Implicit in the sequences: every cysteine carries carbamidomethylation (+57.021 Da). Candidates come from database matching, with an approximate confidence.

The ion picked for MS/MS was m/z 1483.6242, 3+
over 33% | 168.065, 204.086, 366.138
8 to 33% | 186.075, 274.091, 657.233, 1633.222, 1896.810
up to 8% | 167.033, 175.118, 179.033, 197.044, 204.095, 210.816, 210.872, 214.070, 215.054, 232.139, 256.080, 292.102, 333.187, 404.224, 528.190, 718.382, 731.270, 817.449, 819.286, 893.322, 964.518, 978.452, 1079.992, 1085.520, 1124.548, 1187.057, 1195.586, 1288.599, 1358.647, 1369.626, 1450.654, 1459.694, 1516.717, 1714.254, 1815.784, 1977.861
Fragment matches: 175.118 [y1 +R], 232.139 [y2 +G], 333.187 [y3 +T], 404.224 [y4 +A], 718.382 [y7 +SNL], 817.449 [y8 +V], 964.518 [y9 +F], 1124.548 [y10 +C], 1195.586 [y11 +A], 1358.647 [y12 +Y], 1459.694 [y13 +T], 1516.717 [y14 +G], 978.452 [y18^2+], 168.065 [oxonium HexNAc-2H2O], 186.075 [oxonium HexNAc-H2O], 204.086 [oxonium HexNAc], 274.091 [oxonium NeuAc-H2O], 292.102 [oxonium NeuAc], 366.138 [oxonium HexHexNAc], 528.190 [oxonium Hex2HexNAc], 657.233 [oxonium HexHexNAcNeuAc], 1085.520 [Y0^2+], 1187.057 [Y1^2+], 1288.599 [Y2^2+], 1369.626 [Y3^2+], 1450.654 [Y4^2+]
Rank 1: ITPNNN[+2278.8092]GTYACFVSNLATGR, 90%
Formula: C179H286N34O94S
Theoretical neutral mass: 4447.8365 Da
Precursor error: +3.2 ppm
Bond coverage: 13 of 19
Observed mass: 4447.851 Da

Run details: The digestion used trypsin. Fragmentation = HCD.